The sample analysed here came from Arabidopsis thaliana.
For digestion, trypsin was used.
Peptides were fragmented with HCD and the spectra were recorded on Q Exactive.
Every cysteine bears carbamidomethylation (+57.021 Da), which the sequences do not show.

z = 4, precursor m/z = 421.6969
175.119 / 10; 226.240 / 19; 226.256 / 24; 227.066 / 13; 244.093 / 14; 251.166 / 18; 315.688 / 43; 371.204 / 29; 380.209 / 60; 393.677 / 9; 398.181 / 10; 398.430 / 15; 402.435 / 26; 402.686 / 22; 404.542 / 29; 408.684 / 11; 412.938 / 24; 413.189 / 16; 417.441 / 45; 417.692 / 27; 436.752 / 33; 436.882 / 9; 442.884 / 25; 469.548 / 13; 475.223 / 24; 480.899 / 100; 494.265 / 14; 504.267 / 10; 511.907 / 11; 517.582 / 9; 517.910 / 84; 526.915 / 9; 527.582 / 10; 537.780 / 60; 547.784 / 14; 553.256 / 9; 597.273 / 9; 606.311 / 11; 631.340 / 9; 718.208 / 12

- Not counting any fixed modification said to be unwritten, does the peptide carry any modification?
  No reportable modification.

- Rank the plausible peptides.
  DQNDHSDLEEGIRR [99%]

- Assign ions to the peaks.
  - 175.119: y1
- 227.066: b2-NH3
- 244.093: b2
- 251.166: y4^2
- 315.688: y5^2
- 371.204: y6-H2O^2
- 380.209: y6^2
- 404.542: y10^3
- 417.441: precursor-NH3^4
- 417.692: precursor-NH3^4+i
- 436.752: y7^2
- 442.884: y11^3
- 480.899: y12^3
- 494.265: y8^2
- 537.780: y9^2
- 606.311: y10^2

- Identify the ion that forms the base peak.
  The ion y12^3 gives the peak at m/z 480.899; it corresponds to the last 12 residues (NDHSDLEEGIRR), charge 3+.

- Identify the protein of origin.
  2-oxoglutarate dehydrogenase, mitochondrial (At3g55410, F4IWV2), residues 880 to 893 (shared; other genes: 2).